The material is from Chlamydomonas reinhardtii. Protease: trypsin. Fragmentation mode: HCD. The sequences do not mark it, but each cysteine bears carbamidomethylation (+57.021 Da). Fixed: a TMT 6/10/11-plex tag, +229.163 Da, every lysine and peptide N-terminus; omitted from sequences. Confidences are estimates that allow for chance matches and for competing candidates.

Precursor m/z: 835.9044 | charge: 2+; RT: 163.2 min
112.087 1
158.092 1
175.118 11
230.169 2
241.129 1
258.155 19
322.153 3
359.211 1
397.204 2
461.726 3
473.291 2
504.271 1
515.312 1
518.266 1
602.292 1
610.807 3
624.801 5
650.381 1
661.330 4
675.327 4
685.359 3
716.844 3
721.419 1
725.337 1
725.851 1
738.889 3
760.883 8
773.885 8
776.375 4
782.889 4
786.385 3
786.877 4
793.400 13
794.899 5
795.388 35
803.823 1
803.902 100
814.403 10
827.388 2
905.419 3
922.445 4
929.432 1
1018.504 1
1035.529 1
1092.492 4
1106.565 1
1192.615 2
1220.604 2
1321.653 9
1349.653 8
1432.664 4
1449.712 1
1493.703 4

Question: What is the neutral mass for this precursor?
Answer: Using (m/z − 1.00728) × 2, the mass is 1669.794 Da.

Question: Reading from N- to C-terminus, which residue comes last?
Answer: That is arginine (R).

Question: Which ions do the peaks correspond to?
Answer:
m/z 175.118: y1 +R
m/z 322.153: y2 +M(+15.99)
m/z 359.211: b1 +E
m/z 515.312: b2 +R
m/z 793.400: b4 +YD
m/z 922.445: b5 +E
m/z 461.726: b5^2
m/z 1035.529: b6 +I
m/z 518.266: b6^2
m/z 1106.565: b7 +A
m/z 1220.604: b8 +N
m/z 610.807: b8^2
m/z 1349.653: b9 +E
m/z 675.327: b9^2
m/z 158.092: y1-17
m/z 258.155: y2-64
m/z 685.359: y6-64
m/z 814.403: y7-64
m/z 929.432: y8-64
m/z 1092.492: y9-64
m/z 776.375: b4-17
m/z 905.419: b5-17
m/z 1018.504: b6-17
m/z 602.292: b8-17^2
m/z 650.381: a3
m/z 1192.615: a8
m/z 1321.653: a9
m/z 803.902: prec-64^2
m/z 827.388: prec-17^2
m/z 112.087: Imm-R-17
m/z 230.169: cleaved tag

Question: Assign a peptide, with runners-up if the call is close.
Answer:
1. ERYDEIANEM(+15.99)R [99%]